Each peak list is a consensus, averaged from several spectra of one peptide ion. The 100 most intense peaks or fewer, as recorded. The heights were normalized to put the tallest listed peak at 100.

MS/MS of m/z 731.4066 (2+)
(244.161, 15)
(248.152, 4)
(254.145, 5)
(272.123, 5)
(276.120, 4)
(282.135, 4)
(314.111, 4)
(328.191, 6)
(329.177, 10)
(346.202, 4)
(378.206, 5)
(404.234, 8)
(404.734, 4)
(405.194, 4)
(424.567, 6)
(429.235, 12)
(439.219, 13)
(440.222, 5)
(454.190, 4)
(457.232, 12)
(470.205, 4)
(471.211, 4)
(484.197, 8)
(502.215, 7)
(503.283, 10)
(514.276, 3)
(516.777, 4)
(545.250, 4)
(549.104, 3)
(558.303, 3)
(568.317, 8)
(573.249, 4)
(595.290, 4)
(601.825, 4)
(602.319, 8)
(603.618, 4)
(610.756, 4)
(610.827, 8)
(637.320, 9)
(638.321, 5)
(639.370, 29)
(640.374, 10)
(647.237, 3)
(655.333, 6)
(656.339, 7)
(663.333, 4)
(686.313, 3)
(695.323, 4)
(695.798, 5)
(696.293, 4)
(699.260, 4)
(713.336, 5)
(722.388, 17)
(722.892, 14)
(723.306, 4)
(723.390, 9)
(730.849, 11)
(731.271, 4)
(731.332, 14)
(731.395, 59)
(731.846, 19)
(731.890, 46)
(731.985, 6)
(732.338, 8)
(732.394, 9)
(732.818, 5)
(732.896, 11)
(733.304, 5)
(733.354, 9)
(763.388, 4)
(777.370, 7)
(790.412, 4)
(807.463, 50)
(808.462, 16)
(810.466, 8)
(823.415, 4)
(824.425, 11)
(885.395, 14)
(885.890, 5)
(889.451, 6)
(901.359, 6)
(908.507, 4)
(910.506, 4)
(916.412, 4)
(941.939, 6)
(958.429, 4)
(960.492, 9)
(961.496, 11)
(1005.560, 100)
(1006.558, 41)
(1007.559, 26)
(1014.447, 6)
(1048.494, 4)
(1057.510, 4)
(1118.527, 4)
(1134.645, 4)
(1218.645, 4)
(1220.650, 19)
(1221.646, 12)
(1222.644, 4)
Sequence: LQSQPTPAPGQLPK (firm, 99%)
Modifications: none
Explained intensity: 63%
Assigned peaks: 1005.560 y10, 731.395 prec²⁺, 807.463 y8, 731.890 prec²⁺ M+1, 1006.558 y10 M+1, 639.370 y6, 1007.559 y10 M+2, 1220.650 y12, 722.388 prec-H2O²⁺, 808.462 y8 M+1, 244.161 y2, 722.892 prec-H2O²⁺ M+1, 439.219 b4-H2O, 457.232 b4, 1221.646 y12 M+1, 429.235 a4, 732.896 prec²⁺ M+3, 503.283 y10²⁺, 640.374 y6 M+1, 329.177 b3, 732.394 prec²⁺ M+2, 637.320 b6-H2O, 723.390 prec-H2O²⁺ M+2, 602.319 y12-NH3²⁺, 404.234 y8²⁺, 610.827 y12²⁺, 655.333 b6, 440.222 b4-H2O M+1, 638.321 b6-H2O M+1, 404.734 y8²⁺ M+1, 1222.644 y12 M+2, 1218.645 b12, 908.507 y9, 601.825 y12-H2O²⁺, 823.415 b8, 558.303 y11-H2O²⁺

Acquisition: Sample origin: Zea mays. Fragmentation by CID.